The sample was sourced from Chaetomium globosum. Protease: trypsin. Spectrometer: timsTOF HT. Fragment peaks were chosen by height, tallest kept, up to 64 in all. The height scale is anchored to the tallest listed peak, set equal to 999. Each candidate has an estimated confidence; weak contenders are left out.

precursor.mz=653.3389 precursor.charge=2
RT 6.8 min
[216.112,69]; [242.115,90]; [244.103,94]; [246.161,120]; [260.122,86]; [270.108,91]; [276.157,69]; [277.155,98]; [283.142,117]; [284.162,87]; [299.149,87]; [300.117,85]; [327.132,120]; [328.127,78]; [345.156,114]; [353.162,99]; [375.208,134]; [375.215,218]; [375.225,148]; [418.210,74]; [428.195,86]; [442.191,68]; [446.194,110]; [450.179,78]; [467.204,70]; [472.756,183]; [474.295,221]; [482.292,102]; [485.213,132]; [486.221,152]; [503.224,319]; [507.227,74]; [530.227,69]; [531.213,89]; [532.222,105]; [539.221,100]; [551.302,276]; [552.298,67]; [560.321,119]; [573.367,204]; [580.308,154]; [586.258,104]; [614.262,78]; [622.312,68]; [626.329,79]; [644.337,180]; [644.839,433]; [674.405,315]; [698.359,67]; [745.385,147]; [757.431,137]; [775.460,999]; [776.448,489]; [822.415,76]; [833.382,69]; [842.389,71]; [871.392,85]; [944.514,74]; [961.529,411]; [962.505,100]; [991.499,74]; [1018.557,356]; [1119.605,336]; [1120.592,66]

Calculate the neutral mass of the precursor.
From (m/z − 1.00728) × 2 we get 1304.663 Da.

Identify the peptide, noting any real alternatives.
GETGWTTVVVEK, confident

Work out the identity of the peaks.
276.157 [y2] | 375.225 [y3] | 474.295 [y4] | 573.367 [y5] | 674.405 [y6] | 775.460 [y7] | 961.529 [y8] | 1018.557 [y9] | 1119.605 [y10] | 531.213 [b5] | 757.431 [y7-H2O] | 944.514 [y8-NH3] | 472.756 [y8-NH3^2] | 551.302 [y10-H2O^2] | 270.108 [b3-H2O] | 327.132 [b4-H2O] | 614.262 [b6-H2O] | 260.122 [a3] | 503.224 [a5] | 644.337 [precursor-H2O^2] | 345.156 [internal TGW]

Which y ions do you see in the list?
y2, y3, y4, y5, y6, y7, y8, y9 and y10.

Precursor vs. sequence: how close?
Error +1.5 ppm vs. calculated m/z 653.3379.

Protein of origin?
Uncharacterized protein (CHGG_04306, Q2H1P0), residues 143 to 154.

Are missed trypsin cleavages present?
There are none.